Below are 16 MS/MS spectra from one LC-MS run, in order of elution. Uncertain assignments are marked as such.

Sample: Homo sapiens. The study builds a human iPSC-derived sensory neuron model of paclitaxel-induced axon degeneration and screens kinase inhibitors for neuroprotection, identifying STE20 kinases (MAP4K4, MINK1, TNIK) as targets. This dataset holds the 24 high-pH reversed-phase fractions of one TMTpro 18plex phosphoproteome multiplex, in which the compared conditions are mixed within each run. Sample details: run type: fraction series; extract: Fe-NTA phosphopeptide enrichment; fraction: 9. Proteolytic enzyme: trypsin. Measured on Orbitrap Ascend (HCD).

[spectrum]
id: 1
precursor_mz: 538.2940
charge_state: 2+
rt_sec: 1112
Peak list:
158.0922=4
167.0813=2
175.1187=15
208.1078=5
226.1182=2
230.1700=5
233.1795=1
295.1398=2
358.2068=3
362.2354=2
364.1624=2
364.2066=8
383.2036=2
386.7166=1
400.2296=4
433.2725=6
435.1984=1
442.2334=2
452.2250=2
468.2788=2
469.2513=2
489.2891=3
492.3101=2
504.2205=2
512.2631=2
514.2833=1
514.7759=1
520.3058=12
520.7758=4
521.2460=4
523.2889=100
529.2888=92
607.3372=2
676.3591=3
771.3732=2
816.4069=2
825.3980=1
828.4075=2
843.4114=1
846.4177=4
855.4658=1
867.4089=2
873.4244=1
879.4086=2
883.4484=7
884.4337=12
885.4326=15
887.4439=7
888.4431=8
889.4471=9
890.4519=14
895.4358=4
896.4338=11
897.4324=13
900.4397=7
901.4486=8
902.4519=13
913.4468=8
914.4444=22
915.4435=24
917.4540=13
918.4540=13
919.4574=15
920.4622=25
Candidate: (tmtpro)-GASSS(-h2o)PQR 0.75
Fragment ions:
  158.0922 y1-NH3
  175.1187 y1
  295.1398 internal S(-h2o)PQ
  362.2354 b1
  383.2036 y3-NH3
  400.2296 y3
  433.2725 b2
  452.2250 y4-NH3
  469.2513 y4
  492.3101 a3
  520.3058 b3
  529.2888 prec-H2O++
  607.3372 b4
  676.3591 b5

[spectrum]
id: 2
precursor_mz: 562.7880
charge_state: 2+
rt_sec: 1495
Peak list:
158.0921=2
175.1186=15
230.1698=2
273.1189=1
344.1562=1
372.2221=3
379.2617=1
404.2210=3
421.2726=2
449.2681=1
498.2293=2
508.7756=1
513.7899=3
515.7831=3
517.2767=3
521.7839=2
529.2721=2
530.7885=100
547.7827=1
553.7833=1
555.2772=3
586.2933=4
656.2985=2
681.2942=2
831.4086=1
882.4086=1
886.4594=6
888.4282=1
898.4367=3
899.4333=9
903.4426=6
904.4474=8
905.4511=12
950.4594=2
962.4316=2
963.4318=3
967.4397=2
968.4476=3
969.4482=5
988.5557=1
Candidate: (tmtpro)-GSM(ox)GS(-h2o)LDR 0.35
Fragment ions:
  158.0921 y1-NH3
  175.1186 y1
  273.1189 y2-NH3
  421.2726 a2
  449.2681 b2
  529.2721 y5
  530.7885 prec-CH4SO++
  553.7833 prec-H2O++
  886.4594 b7-CH4SO
  950.4594 b7

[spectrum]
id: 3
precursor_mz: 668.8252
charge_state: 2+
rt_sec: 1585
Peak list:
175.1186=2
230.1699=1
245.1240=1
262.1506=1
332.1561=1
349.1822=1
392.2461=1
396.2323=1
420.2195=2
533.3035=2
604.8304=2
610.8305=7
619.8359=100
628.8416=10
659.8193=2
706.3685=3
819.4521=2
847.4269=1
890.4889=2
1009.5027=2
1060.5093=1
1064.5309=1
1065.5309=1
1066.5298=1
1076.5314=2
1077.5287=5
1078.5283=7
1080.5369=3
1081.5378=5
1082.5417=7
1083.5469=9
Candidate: (tmtpro)-SS(ph)TGSIASSR 0.40; alternatively (tmtpro)-SSTGS(ph)IASSR 0.35; alternatively (tmtpro)-SST(ph)GSIASSR 0.20
The doubt is over which residue is modified.
Fragment ions for the leading candidate:
  175.1186 y1
  245.1240 y2-NH3
  262.1506 y2
  332.1561 y3-NH3
  349.1822 y3
  392.2461 b1
  420.2195 y4
  533.3035 y5
  619.8359 prec-H3PO4++
  659.8193 prec-H2O++
  706.3685 b5-H3PO4
  819.4521 b6-H3PO4
  847.4269 y9-H3PO4
  890.4889 b7-H3PO4

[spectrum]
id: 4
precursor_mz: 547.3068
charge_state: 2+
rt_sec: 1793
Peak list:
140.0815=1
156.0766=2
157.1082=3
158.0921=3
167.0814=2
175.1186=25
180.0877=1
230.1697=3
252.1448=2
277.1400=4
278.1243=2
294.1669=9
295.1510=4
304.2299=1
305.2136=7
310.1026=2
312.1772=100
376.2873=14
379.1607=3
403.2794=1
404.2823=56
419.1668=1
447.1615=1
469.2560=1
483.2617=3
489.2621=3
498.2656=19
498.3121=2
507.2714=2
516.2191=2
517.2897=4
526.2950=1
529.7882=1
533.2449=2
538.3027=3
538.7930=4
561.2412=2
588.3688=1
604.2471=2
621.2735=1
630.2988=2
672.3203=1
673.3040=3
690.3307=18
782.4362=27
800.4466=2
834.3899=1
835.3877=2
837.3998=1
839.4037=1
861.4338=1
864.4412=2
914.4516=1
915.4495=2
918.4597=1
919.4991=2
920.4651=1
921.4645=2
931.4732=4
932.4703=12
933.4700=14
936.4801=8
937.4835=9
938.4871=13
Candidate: no reliable match

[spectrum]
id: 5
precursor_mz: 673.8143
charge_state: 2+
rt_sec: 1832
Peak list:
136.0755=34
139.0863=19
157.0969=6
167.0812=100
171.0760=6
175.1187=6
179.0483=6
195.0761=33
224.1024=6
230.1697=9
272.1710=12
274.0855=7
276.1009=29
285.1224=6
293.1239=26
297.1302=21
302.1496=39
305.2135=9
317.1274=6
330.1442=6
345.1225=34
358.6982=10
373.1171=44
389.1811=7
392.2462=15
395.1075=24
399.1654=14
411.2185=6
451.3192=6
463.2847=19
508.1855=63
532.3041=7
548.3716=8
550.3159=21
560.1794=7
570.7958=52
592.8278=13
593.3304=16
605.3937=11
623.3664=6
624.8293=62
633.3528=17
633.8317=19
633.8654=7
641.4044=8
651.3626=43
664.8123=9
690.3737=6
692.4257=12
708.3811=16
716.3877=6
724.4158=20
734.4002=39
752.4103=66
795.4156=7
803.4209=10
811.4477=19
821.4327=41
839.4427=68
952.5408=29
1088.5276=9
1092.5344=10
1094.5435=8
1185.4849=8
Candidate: (tmtpro)-SASTTS(-h2o)YSPC(cam) 0.45; alternatively (tmtpro)-SASTT(-h2o)SYSPC(cam) 0.25; alternatively (tmtpro)-SASTTSYS(-h2o)PC(cam) 0.20
The doubt is over which residue is modified.
Fragment ions for the leading candidate:
  136.0755 immonium Y
  179.0483 y1
  276.1009 y2
  305.2135 cleaved tag
  345.1225 y3-H2O
  392.2462 b1
  463.2847 b2
  508.1855 y4-H2O
  532.3041 b3-H2O
  550.3159 b3
  623.3664 a4
  633.3528 b4-H2O
  651.3626 b4
  664.8123 prec-H2O++
  724.4158 a5
  734.4002 b5-H2O
  752.4103 b5
  803.4209 b6-H2O
  821.4327 b6

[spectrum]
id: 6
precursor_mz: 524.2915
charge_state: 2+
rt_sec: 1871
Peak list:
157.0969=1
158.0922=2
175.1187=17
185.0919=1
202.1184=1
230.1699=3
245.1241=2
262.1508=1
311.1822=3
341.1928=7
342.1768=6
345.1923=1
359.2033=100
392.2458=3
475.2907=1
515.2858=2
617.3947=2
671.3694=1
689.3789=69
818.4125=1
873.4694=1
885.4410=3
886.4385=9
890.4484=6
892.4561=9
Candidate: (tmtpro)-SLS(-h2o)DPSR 0.80
Fragment ions:
  157.0969 internal PS-CO
  158.0922 y1-NH3
  175.1187 y1
  185.0919 internal PS
  245.1241 y2-NH3
  262.1508 y2
  341.1928 y3-H2O
  342.1768 y3-NH3
  359.2033 y3
  392.2458 b1
  515.2858 prec-H2O++
  671.3694 b4-H2O
  689.3789 b4
  873.4694 b6

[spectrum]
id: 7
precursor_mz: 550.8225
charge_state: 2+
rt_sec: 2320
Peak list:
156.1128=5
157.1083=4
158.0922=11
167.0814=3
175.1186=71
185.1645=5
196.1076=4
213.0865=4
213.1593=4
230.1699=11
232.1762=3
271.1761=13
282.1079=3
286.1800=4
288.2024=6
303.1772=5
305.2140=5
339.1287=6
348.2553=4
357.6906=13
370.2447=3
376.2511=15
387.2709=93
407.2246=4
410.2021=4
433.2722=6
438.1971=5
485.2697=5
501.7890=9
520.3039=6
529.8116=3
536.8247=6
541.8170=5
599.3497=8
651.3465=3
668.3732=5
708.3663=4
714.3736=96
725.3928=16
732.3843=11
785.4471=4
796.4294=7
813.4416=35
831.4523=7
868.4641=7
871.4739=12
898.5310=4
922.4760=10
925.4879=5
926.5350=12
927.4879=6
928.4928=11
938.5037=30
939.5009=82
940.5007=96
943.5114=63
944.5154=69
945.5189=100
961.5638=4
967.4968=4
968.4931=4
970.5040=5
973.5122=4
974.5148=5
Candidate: (tmtpro)-AGS(-h2o)PDVLR 0.75
Fragment ions:
  157.1083 y1-H2O
  158.0922 y1-NH3
  175.1186 y1
  271.1761 y2-NH3
  282.1079 internal S(-h2o)PD
  288.2024 y2
  305.2140 cleaved tag
  339.1287 internal GS(-h2o)PD
  348.2553 a1
  370.2447 y3-NH3
  376.2511 b1
  387.2709 y3
  433.2722 b2
  485.2697 y4-NH3
  541.8170 prec-H2O++
  599.3497 b4
  651.3465 y6-NH3
  668.3732 y6
  708.3663 y7-NH3
  714.3736 b5
  725.3928 y7
  785.4471 a6
  813.4416 b6

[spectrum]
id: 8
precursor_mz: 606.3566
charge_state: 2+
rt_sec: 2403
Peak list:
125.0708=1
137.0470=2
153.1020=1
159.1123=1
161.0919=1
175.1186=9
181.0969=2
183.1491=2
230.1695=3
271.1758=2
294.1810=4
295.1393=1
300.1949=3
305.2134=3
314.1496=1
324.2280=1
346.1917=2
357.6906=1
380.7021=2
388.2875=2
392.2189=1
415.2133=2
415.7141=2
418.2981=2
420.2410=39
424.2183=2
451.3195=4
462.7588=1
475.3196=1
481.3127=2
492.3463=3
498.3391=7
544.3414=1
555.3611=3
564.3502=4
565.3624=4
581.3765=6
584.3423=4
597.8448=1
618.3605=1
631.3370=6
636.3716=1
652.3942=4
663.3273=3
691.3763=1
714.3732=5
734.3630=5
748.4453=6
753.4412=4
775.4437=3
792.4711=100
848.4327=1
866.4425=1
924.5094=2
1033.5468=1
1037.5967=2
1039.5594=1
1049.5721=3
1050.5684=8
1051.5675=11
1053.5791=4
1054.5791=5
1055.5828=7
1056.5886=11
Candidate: (tmtpro)-DPNT(-h2o)PIIR 0.90
Fragment ions:
  153.1020 internal T(-h2o)P-CO
  175.1186 y1
  181.0969 internal T(-h2o)P
  271.1758 y2-NH3
  294.1810 internal T(-h2o)PI
  295.1393 internal PNT(-h2o)
  305.2134 cleaved tag
  324.2280 internal PII
  420.2410 b1
  481.3127 y4-NH3
  498.3391 y4
  564.3502 y5-NH3
  581.3765 y5
  597.8448 prec-NH3++
  618.3605 internal PNT(-h2o)PII
  631.3370 b3
  714.3732 b4
  775.4437 y7-NH3
  792.4711 y7
  924.5094 b6
  1037.5967 b7

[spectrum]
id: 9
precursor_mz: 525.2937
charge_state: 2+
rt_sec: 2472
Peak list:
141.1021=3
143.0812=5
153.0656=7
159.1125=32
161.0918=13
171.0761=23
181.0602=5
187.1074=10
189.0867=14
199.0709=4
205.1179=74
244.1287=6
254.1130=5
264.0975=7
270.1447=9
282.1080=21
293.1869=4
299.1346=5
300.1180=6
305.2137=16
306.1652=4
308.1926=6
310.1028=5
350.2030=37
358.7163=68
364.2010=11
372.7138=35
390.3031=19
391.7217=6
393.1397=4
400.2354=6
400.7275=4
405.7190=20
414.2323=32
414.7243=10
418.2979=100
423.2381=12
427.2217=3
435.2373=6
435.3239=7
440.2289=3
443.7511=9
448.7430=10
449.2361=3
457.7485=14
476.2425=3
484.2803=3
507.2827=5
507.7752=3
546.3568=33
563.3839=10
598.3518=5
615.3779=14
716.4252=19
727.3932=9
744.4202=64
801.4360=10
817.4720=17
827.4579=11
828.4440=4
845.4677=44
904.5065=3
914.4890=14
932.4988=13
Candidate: (tmtpro)-LQS(-h2o)ETSV 0.90
Fragment ions:
  161.0918 internal TS-CO
  171.0761 internal S(-h2o)E-CO
  181.0602 internal S(-h2o)E-H2O
  187.1074 y2-H2O
  189.0867 internal TS
  199.0709 internal S(-h2o)E
  205.1179 y2
  282.1080 internal S(-h2o)ET-H2O
  300.1180 internal S(-h2o)ET
  305.2137 cleaved tag
  306.1652 y3
  390.3031 a1
  418.2979 b1
  546.3568 b2
  598.3518 b3-NH3
  615.3779 b3
  716.4252 a4
  727.3932 b4-NH3
  744.4202 b4
  817.4720 a5
  827.4579 b5-H2O
  828.4440 b5-NH3
  845.4677 b5
  904.5065 a6
  914.4890 b6-H2O
  932.4988 b6

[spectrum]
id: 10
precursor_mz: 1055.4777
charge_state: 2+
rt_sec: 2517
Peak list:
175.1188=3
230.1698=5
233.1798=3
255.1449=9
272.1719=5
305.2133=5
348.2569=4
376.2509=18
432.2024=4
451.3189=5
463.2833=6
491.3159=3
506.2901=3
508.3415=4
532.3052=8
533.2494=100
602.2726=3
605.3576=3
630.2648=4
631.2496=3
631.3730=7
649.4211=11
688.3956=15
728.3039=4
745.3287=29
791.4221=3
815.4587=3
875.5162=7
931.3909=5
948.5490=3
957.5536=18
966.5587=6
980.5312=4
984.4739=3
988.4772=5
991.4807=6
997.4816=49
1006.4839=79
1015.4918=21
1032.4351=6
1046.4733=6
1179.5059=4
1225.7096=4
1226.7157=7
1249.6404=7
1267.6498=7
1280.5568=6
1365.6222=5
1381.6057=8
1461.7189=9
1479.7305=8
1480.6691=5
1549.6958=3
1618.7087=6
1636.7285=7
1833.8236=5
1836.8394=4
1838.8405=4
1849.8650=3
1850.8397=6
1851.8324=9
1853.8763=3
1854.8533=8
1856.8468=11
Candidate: (tmtpro)-ASSVTTFT(ph)GEPN(deam)TC(cam)PR 0.70
Fragment ions:
  175.1188 y1
  255.1449 y2-NH3
  272.1719 y2
  305.2133 cleaved tag
  348.2569 a1
  376.2509 b1
  432.2024 y3
  463.2833 b2
  532.3052 b3-H2O
  533.2494 y4
  630.2648 y5-H2O
  631.2496 y5-NH3
  631.3730 b4-H2O
  728.3039 y6-NH3
  745.3287 y6
  931.3909 y8
  980.5312 b7-H2O
  1006.4839 prec-H3PO4++
  1046.4733 prec-H2O++
  1267.6498 b10-H3PO4
  1365.6222 b10
  1479.7305 b12-H3PO4
  1549.6958 y14-H3PO4
  1636.7285 y15-H3PO4

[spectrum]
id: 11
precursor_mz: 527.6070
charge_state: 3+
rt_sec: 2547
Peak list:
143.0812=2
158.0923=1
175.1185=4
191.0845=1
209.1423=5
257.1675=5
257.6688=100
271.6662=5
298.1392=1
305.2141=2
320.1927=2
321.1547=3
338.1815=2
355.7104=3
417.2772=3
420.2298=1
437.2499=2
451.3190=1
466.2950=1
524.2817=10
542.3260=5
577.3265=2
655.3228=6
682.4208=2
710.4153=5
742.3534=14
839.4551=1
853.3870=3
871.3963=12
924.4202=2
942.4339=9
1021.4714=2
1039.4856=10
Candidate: (tmtpro)-AS(-h2o)PPAESMSVYR 0.85
Fragment ions:
  158.0923 y1-NH3
  175.1185 y1
  298.1392 internal PAE
  305.2141 cleaved tag
  321.1547 y2-NH3
  338.1815 y2
  417.2772 a2
  437.2499 y3
  524.2817 y4
  542.3260 b3
  655.3228 y5
  682.4208 a5
  710.4153 b5
  742.3534 y6
  839.4551 b6
  853.3870 y7-H2O
  871.3963 y7
  924.4202 y8-H2O
  942.4339 y8
  1021.4714 y9-H2O
  1039.4856 y9

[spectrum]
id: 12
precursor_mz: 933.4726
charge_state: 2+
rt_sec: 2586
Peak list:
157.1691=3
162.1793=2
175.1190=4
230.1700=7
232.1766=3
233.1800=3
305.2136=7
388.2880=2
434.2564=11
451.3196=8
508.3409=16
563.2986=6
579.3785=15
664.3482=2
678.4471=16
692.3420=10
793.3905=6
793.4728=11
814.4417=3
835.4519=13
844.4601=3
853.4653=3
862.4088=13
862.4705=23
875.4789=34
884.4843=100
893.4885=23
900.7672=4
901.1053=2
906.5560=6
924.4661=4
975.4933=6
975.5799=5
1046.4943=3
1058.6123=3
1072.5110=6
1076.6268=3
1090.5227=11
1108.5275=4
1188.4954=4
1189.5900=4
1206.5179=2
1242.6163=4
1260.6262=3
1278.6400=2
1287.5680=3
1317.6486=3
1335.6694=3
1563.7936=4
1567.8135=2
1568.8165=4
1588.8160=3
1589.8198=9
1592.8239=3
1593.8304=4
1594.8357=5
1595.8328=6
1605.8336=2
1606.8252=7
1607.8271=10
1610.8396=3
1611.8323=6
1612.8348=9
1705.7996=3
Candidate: (tmtpro)-EEETS(ph)IDVAGK(tmtpro) 0.99
Fragment ions:
  305.2136 cleaved tag
  434.2564 b1
  451.3196 y1
  508.3409 y2
  563.2986 b2
  579.3785 y3
  664.3482 a3
  678.4471 y4
  692.3420 b3
  793.3905 b4
  793.4728 y5
  862.4088 b5-H3PO4
  884.4843 prec-H3PO4++
  906.5560 y6
  924.4661 prec-H2O++
  975.4933 b6-H3PO4
  975.5799 y7-H3PO4
  1076.6268 y8-H3PO4
  1090.5227 b7-H3PO4
  1188.4954 b7
  1189.5900 b8-H3PO4
  1260.6262 b9-H3PO4
  1287.5680 b8
  1317.6486 b10-H3PO4

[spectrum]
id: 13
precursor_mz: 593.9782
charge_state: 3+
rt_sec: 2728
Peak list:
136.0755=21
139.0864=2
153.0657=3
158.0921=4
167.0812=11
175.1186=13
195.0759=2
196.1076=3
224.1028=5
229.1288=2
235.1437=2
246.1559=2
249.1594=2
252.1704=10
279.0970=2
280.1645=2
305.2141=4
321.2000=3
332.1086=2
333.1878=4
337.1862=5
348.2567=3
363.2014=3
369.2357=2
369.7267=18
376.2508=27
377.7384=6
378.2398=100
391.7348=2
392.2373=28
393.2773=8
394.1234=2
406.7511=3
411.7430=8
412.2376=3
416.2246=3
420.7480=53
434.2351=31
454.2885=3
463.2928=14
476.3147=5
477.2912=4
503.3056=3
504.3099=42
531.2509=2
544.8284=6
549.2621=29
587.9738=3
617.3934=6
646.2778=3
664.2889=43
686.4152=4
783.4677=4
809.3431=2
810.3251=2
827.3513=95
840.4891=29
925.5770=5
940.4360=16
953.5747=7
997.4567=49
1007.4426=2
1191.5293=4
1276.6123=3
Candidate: (tmtpro)-AQLS(-h2o)PGIYDDTSAR 0.90
Fragment ions:
  136.0755 immonium Y
  139.0864 internal S(-h2o)P-CO
  158.0921 y1-NH3
  167.0812 internal S(-h2o)P
  175.1186 y1
  224.1028 internal S(-h2o)PG
  229.1288 y2-NH3
  246.1559 y2
  279.0970 internal YD
  280.1645 internal LS(-h2o)P
  305.2141 cleaved tag
  332.1086 internal DDT
  333.1878 y3
  337.1862 internal LS(-h2o)PG
  348.2567 a1
  376.2508 b1
  394.1234 internal YDD
  416.2246 y4-H2O
  434.2351 y4
  476.3147 a2
  504.3099 b2
  531.2509 y5-H2O
  549.2621 y5
  587.9738 prec-H2O+++
  617.3934 b3
  646.2778 y6-H2O
  664.2889 y6
  686.4152 b4
  783.4677 b5
  809.3431 y7-H2O
  810.3251 y7-NH3
  827.3513 y7
  840.4891 b6
  925.5770 a7
  940.4360 y8
  953.5747 b7
  997.4567 y9
  1276.6123 y12

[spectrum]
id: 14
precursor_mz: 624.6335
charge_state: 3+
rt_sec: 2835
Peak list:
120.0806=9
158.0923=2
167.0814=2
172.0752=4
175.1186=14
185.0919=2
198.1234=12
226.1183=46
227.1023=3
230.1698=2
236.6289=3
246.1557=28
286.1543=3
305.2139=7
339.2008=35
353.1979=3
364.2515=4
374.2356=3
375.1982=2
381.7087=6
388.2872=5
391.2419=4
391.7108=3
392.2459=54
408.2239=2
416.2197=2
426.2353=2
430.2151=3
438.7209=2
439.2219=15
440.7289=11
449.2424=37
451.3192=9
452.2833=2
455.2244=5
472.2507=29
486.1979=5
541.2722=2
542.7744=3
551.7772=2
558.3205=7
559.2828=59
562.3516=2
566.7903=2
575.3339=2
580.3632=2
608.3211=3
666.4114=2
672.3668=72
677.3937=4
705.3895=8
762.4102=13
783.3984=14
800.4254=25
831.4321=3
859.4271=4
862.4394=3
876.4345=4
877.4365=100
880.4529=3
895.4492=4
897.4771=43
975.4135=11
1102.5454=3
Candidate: (tmtpro)-SPS(ph)FGDPQLSPEAR 0.95
Fragment ions:
  120.0806 immonium F
  158.0923 y1-NH3
  167.0814 internal SP-H2O
  175.1186 y1
  185.0919 internal SP
  198.1234 internal PQ-CO
  226.1183 internal PQ
  227.1023 internal PE
  236.6289 y4++
  246.1557 y2
  305.2139 cleaved tag
  339.2008 internal PQL
  364.2515 a1
  375.1982 y3
  391.7108 y7-H2O++
  392.2459 b1
  426.2353 internal PQLS
  440.7289 y8-NH3++
  449.2424 y8++
  455.2244 y4-NH3
  472.2507 y4
  541.2722 y5-H2O
  558.3205 b3-H3PO4
  559.2828 y5
  672.3668 y6
  705.3895 b4-H3PO4
  762.4102 b5-H3PO4
  783.3984 y7-NH3
  800.4254 y7
  877.4365 b6-H3PO4
  880.4529 y8-NH3
  897.4771 y8
  975.4135 b6
  1102.5454 b8-H3PO4

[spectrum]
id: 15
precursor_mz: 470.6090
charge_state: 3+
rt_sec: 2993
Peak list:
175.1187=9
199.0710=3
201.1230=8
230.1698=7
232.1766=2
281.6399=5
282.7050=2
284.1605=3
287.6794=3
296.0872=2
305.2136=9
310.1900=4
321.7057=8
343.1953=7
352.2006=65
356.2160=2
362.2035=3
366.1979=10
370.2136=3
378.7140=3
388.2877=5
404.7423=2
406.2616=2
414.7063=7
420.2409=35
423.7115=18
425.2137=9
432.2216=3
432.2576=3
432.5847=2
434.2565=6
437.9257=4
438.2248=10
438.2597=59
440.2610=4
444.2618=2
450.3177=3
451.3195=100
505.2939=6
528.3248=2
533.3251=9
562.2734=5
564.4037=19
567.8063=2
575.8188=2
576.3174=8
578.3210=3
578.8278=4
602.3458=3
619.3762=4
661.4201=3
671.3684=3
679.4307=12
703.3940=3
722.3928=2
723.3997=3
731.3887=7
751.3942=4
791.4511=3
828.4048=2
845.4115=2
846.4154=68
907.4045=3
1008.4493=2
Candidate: (tmtpro)-DIS(-h2o)EDLK(tmtpro) 0.75; alternatively (tmtpro)-DIS(-h2o)EDIK(tmtpro) 0.10
These differ only by I and L, which have the same mass.
Fragment ions for the leading candidate:
  199.0710 internal S(-h2o)E
  282.7050 y2++
  305.2136 cleaved tag
  404.7423 y4++
  420.2409 b1
  451.3195 y1
  533.3251 b2
  564.4037 y2
  602.3458 b3
  661.4201 y3-H2O
  679.4307 y3
  703.3940 a4
  731.3887 b4
  791.4511 y4-NH3
  828.4048 b5-H2O
  846.4154 b5

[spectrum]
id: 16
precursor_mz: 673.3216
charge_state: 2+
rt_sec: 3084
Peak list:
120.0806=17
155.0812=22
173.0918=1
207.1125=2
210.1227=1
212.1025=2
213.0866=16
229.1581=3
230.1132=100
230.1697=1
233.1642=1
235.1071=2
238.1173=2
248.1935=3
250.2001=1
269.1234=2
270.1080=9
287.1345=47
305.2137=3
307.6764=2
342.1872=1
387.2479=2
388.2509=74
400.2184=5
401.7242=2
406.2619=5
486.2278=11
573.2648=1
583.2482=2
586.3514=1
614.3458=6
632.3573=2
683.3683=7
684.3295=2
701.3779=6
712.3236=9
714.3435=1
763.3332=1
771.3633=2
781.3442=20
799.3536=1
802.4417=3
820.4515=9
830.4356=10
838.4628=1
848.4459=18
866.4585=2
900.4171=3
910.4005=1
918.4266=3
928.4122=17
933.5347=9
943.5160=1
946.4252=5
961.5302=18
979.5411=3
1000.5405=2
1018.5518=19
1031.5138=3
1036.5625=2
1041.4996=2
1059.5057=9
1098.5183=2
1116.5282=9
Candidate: (tmtpro)-T(ph)PESFLGPN 0.99
Fragment ions:
  120.0806 immonium F
  155.0812 internal GP
  207.1125 internal SF-CO
  212.1025 y2-H2O
  213.0866 y2-NH3
  230.1132 y2
  235.1071 internal SF
  269.1234 y3-H2O
  270.1080 y3-NH3
  287.1345 y3
  305.2137 cleaved tag
  400.2184 y4
  486.2278 b1
  614.3458 b3-H3PO4
  684.3295 a3
  701.3779 b4-H3PO4
  712.3236 b3
  771.3633 a4
  781.3442 b4-H2O
  799.3536 b4
  848.4459 b5-H3PO4
  918.4266 a5
  928.4122 b5-H2O
  946.4252 b5
  961.5302 b6-H3PO4
  1018.5518 b7-H3PO4
  1031.5138 a6
  1041.4996 b6-H2O
  1059.5057 b6
  1098.5183 b7-H2O
  1116.5282 b7